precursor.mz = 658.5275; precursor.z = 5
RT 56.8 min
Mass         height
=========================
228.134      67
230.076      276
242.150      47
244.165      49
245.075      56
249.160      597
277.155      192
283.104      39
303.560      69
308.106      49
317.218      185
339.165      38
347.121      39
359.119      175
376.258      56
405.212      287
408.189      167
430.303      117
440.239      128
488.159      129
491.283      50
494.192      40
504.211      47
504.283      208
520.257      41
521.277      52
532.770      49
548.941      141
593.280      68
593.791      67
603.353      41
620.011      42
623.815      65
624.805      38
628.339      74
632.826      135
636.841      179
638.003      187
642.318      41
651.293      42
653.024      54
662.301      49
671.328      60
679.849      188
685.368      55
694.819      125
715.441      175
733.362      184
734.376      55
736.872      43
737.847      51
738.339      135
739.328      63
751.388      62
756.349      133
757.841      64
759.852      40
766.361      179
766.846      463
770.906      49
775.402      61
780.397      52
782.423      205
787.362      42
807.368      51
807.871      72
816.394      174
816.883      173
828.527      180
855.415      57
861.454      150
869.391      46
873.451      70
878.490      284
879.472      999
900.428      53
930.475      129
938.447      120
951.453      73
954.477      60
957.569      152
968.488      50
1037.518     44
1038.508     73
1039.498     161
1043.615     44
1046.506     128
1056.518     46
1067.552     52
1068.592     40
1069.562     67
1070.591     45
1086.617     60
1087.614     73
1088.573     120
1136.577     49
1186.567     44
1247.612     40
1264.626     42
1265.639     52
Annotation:
376.258 y3 +TKK
491.283 y4 +N(+0.98)
628.339 y5 +H
685.368 y6 +G
782.423 y7 +P
879.472 y8 +P
440.239 y8^2
1039.498 y9 +C(+57.02)
520.257 y9^2
1186.567 y10 +F
593.791 y10^2
651.293 y11^2 +D
694.819 y12^2 +S
738.339 y13^2 +S
766.846 y14^2 +G
816.394 y15^2 +V
277.155 b2 +YI
405.212 b3 +Q
504.283 b4 +V
603.353 b5 +V
679.849 b11^2
861.454 y8-H2O
757.841 y14-H2O^2
807.368 y15-H2O^2
807.871 y15-NH3^2
900.428 y17-H2O^2
671.328 b11-NH3^2
770.906 b13-H2O^2
249.160 a2
228.134 QV internal
242.150 IQ internal
308.106 FC(+57.02) internal
347.121 GSSD internal
Match: YIQVVYLHNNNISVVGSSDFC(+57.02)PPGHN(+0.98)TKK (prob. 98%)
Modified residues: carbamidomethylation on C21 and deamidation on N26; Calculated mass: 3287.6033 Da; Precursor error: -0.7 ppm; Matched intensity: 46%; Cleavages seen: 18 of 28; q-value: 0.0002; Protein: Decorin (DCN, P07585); Residues: 293-321; Species: Homo sapiens; Order taken from the database: Y1-I2, Y6-N11, I12-V14, T27-K29

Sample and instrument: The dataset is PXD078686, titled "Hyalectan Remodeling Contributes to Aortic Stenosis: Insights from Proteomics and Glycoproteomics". Derived from Homo sapiens. Protease used: trypsin. Fragment spectra were generated by HCD and measured on Q Exactive HF.